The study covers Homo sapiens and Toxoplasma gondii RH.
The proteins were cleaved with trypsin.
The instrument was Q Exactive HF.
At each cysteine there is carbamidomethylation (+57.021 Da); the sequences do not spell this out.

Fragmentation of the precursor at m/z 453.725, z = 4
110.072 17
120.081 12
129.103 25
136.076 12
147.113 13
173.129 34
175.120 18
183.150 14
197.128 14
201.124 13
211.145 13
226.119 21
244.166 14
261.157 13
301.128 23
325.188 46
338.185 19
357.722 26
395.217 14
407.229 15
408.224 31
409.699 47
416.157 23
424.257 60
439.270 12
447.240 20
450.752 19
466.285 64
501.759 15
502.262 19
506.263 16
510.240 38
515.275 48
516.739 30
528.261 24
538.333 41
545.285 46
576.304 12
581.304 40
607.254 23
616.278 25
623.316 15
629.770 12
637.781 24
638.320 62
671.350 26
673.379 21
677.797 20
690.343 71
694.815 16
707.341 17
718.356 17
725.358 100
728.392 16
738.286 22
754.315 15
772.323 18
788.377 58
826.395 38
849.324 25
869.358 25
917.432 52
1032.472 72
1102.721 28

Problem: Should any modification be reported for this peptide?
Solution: The answer is no.

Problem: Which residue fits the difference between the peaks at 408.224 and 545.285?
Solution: The spacing of 137.061 matches histidine (H), whose residue mass is 137.059.

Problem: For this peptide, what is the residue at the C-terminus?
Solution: It is lysine (K).

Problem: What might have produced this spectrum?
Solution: VPLNPQMDEDKHFNK
Reliability: secure

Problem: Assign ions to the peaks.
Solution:
- imm. H, 110.072
- imm. F, 120.081
- y1-H2O, 129.103
- y1, 147.113
- b2, 197.128
- y2, 261.157
- internal-PLN, 325.188
- b4-NH3, 407.229
- y3, 408.224
- b4, 424.257
- y8++, 516.739
- y4-NH3, 528.261
- y4, 545.285
- y10-NH3++, 637.781
- y5, 673.379
- y11++, 694.815
- y8, 1032.472

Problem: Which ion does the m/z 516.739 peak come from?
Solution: m/z 516.739 corresponds to y8++, i.e. the last 8 residues (DEDKHFNK), charge 2+.

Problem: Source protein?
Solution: Uncharacterized protein (BN1205_053560, B9PYY9, Toxoplasma gondii), residues 28 to 42.

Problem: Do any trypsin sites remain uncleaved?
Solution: 1 (after K11).

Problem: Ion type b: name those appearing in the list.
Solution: b2 and b4.